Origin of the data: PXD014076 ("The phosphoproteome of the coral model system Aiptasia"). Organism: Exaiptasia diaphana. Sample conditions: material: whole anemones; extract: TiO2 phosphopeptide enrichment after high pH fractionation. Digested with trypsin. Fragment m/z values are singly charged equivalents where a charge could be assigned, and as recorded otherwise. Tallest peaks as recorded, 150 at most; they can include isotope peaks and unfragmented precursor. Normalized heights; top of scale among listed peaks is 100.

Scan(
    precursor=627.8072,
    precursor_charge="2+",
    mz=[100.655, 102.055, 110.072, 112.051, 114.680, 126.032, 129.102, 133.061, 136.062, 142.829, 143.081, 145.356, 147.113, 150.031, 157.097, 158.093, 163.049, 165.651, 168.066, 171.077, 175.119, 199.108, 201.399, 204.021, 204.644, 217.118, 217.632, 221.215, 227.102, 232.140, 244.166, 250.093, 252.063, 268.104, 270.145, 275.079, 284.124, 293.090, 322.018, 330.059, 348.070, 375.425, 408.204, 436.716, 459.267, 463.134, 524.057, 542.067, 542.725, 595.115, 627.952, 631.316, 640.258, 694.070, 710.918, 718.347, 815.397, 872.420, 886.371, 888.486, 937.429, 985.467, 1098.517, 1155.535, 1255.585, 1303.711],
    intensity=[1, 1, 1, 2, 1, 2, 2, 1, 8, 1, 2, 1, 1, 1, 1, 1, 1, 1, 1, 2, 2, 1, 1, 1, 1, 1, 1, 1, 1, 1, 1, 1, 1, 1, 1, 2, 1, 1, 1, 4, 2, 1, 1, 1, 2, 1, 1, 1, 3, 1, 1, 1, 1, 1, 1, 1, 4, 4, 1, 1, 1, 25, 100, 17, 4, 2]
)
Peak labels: 129.102 -> a2, 143.081 -> GP(ox)-CO internal, 157.097 -> b2, 158.093 -> y1-NH3, 171.077 -> GP(ox) internal, 175.119 -> y1, 199.108 -> P(ox)P(ox)-CO internal, 227.102 -> P(ox)P(ox) internal, 270.145 -> b3, 284.124 -> GP(ox)P(ox) internal, 408.204 -> y8++, 436.716 -> y9++, 459.267 -> y4, 631.316 -> y6, 718.347 -> y7, 815.397 -> y8, 872.420 -> y9, 985.467 -> y10, 1098.517 -> y11, 1155.535 -> y12
Ranked matches:
1) VGP(ox)P(ox)GPSGDNGIR (highly likely)
Error: -0.1 ppm; Share of listed intensity explained: 78%; Cleavages seen: 9 of 12; Source protein: Uncharacterized protein (A0A913WXS5); Residues whose order the peaks leave open: G8-D9, N10-I12